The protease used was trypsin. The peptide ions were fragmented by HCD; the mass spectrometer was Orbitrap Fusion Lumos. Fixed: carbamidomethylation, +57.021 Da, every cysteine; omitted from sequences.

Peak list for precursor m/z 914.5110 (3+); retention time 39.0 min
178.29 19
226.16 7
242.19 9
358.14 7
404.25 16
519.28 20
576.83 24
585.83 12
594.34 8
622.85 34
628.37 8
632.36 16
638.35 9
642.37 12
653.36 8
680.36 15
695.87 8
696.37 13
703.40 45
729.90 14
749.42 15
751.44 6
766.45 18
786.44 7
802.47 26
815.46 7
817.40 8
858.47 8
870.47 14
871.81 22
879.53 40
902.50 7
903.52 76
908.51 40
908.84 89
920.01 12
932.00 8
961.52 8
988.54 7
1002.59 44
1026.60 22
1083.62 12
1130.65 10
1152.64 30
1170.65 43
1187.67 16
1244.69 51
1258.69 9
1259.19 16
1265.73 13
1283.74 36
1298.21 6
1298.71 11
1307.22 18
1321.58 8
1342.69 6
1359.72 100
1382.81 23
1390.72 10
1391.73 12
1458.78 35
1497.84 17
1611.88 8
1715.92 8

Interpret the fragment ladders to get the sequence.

Precursor: m/z 914.5110; charge: 3+; neutral mass: 2740.511 Da.

y ladder as read from the C-terminus, with water plus a proton (19.018) as the base:
y? 404.25: +385.23 = residues not identified by this step
y? 519.28: +115.03 = D
y? 632.36: +113.08 = L/I
y? 703.40: +71.04 = A
y? 802.47: +99.07 = V
y? 903.52: +101.05 = T
y? 1002.59: +99.07 = V
y? 1130.65: +128.06 = Q
y? 1187.67: +57.02 = G
y? 1244.69: +57.02 = G
y? 1359.72: +115.03 = D
y? 1458.78: +99.06 = V
y? 1715.92: +257.14 = a gap (could be E + K, or R + T, in either order)
Delta mass, final y ion to intact peptide (MH+): 1025.60 = residues not identified by this step

The b series goes from the N-terminus, and its starting value is a proton (1.007):
b2 226.16: +225.15 = a gap (could be K + P, in either order)
b? 653.36: +427.20 = residues not identified by this step
b? 766.45: +113.09 = L/I
b? 879.53: +113.08 = L/I
b? 1026.60: +147.07 = F
b? 1083.62: +57.02 = G
b? 1170.65: +87.03 = S
b? 1283.74: +113.09 = L/I
b? 1382.81: +99.07 = V
b? 1497.84: +115.03 = D
b? 1611.88: +114.04 = perhaps N, or G + G

Putting the steps together: [gap 225.15][gap 427.20]LLFGSLVDGGQVTVALD[gap 385.23]. This is not a full sequence. Any L could be I.

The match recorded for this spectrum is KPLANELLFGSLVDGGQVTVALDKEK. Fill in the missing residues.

225.15: KP, 225.148 by calculation
427.20: LANE, 427.207 by calculation
385.23: KEK, 385.233 by calculation
Total: 2740.501 Da calculated, 2740.511 Da from the precursor.

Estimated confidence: high
Explained peaks: 226.16 [b2], 358.14 [internal DGGQ], 404.25 [y3], 519.28 [y4], 576.83 [b11-H2O(2+)], 585.83 [b11(2+)], 594.34 [y11(2+)], 622.85 [y12(2+)], 632.36 [y5], 638.35 [internal PLANEL], 642.37 [b12(2+)], 653.36 [b6], 680.36 [y13(2+)], 703.40 [y6], 729.90 [y14(2+)], 749.42 [b14(2+)], 766.45 [b7], 786.44 [y15(2+)], 802.47 [y7], 858.47 [y17(2+)], 870.47 [b17(2+)], 871.81 [y25(3+)], 879.53 [b8], 903.52 [y8], 908.51 [parent-H2O(3+)], 908.84 [parent-NH3(3+)], 920.01 [b18(2+)], 932.00 [y18(2+)], 961.52 [b19-H2O(2+)], 988.54 [y19(2+)], 1002.59 [y9], 1026.60 [b9], 1083.62 [b10], 1130.65 [y10], 1152.64 [b11-H2O], 1170.65 [b11], 1187.67 [y11], 1244.69 [y12], 1258.69 [y24(2+)], 1259.19 [y24(2+) isotope], 1265.73 [b12-H2O], 1283.74 [b12], 1298.21 [b25(2+)], 1298.71 [y25-NH3(2+)], 1307.22 [y25(2+)], 1342.69 [y13-NH3], 1359.72 [y13], 1382.81 [b13], 1458.78 [y14], 1497.84 [b14], 1611.88 [b16], 1715.92 [y17]